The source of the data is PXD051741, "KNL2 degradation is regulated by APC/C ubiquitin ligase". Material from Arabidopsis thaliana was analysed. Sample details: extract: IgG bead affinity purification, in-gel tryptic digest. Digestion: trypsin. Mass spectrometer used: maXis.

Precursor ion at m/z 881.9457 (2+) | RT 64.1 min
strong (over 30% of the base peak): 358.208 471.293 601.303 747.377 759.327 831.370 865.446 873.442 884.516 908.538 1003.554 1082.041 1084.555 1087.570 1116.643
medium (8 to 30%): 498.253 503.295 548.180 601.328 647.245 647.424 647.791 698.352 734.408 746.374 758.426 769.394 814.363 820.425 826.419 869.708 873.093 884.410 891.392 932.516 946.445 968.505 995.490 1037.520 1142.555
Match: EDTDSVLASLNFLPNK - 90%
Chemical formula: C77H123N19O28
Monoisotopic mass: 1761.8785 Da
Bonds covered: 6 of 15
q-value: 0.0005
Stretches of unproven order: E1-S5, S9-F12, P14-K16
Ions assigned: 358.208 (y3); 471.293 (y4); 932.516 (y8); 1003.554 (y9); 1116.643 (y10); 548.180 (b5); 647.245 (b6); 831.370 (b8); 601.328 (y5-NH3); 873.442 (prec-NH3++)